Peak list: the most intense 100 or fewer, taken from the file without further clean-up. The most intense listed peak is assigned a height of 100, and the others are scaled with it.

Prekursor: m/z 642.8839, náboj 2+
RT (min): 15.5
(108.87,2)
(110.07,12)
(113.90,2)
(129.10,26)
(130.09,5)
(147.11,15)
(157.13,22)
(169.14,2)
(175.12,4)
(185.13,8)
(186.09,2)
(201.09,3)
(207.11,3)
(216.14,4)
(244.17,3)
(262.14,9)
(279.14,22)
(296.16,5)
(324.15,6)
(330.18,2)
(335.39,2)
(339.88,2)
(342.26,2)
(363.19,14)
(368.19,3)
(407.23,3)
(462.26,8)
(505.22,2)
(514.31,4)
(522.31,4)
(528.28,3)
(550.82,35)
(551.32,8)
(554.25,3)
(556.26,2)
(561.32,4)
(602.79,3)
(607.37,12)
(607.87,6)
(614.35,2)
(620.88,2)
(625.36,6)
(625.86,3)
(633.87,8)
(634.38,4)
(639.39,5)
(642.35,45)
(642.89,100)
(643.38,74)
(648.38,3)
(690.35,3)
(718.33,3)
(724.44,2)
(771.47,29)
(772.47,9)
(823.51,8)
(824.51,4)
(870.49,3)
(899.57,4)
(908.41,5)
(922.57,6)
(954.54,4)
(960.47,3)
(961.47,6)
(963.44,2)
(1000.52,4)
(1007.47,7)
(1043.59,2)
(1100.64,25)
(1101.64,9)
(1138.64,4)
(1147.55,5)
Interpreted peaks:
550.82 y11^2
771.47 y7
129.10 y1-18
1100.64 y11
157.13 a2
147.11 y1
363.19 y3
607.37 y12^2
772.47 y7+i
1101.64 y11+i
262.14 y2
551.32 y11^2+i
185.13 b2
633.87 parent-18^2
823.51 b9
462.26 y4
922.57 b10
625.36 PLVVTD internal
130.09 y1-17
522.31 y10^2
561.32 y5
1138.64 b12
216.14 SK internal
514.31 b6
634.38 parent-18^2+i
824.51 b9+i
899.57 y8
368.19 b5-18
724.44 b8
Likeliest peptide: ALGGSKPLVVTDK (0.99)
Share of listed intensity explained: 44%
Cleavages seen: 10 of 12
Protein match: L-threonine dehydrogenase (C3Y92_07540, A0A4P6HJ25)
Measured neutral mass: 1283.753 Da
Order not shown by the fragments: G4-S5, P7-L8

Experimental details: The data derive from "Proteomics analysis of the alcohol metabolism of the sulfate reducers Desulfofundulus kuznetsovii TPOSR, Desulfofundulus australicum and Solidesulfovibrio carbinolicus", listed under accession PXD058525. Sample details: material: cells; genotype: wild type; treatment: electron donor: methanol; dose: 20 mM; medium: sulfate basal medium with cobalt and vitamin B12; time: mid-exponential phase. Peptides were produced with trypsin as the protease. Instrument used: Orbitrap Exploris 480. Fragmentation used: HCD.